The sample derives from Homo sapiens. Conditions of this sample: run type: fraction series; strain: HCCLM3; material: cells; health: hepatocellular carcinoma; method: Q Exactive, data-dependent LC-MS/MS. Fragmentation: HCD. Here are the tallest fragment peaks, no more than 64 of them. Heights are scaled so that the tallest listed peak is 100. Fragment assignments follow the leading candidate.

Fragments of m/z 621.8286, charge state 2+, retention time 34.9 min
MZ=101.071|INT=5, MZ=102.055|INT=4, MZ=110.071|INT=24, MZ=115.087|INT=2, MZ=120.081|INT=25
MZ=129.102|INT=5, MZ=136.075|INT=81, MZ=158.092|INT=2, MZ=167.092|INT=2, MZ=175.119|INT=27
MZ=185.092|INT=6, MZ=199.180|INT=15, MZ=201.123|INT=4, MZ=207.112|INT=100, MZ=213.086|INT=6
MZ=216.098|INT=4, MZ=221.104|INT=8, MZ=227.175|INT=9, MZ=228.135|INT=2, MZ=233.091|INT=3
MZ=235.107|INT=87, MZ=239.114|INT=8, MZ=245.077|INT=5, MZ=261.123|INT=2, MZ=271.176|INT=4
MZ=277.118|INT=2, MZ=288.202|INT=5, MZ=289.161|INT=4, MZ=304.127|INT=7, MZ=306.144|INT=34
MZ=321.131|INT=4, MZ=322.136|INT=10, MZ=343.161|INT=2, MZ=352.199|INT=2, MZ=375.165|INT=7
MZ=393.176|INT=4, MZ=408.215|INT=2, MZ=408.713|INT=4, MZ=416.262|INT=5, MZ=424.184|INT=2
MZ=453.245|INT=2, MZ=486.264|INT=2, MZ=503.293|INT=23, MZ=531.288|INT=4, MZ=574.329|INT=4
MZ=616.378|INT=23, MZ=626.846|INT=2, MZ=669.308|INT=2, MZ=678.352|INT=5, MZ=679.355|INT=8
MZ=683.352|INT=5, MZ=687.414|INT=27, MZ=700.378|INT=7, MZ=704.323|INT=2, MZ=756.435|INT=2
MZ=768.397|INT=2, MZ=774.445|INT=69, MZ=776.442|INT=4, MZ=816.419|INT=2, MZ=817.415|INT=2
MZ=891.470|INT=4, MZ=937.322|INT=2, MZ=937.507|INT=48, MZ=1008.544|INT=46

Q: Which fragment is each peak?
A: y1 +R (175.119); y2 +I (288.202); y3 +Q (416.262); y4 +S (503.293); y5 +L (616.378); y6 +A (687.414); y7 +S (774.445); y8 +Y (937.507); y9 +A (1008.544); b2 +AY (235.107); b3 +A (306.144); y1-NH3 (158.092); y2-NH3 (271.176); y4-NH3 (486.264); y7-H2O (756.435); a2 (207.112); internal-LS (201.123); internal-SQ (216.098); internal-AYSA (393.176); Q immonium (101.071); Y immonium (136.075)

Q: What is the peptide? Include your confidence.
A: AYAYSALSQIR [99%]

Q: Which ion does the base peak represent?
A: m/z 207.112 is due to a2, that is, the first 2 residues (AY), charge 1+, minus CO.

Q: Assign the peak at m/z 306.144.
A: At m/z 306.144 the ion is b3, which denotes the first 3 residues (AYA), charge 1+.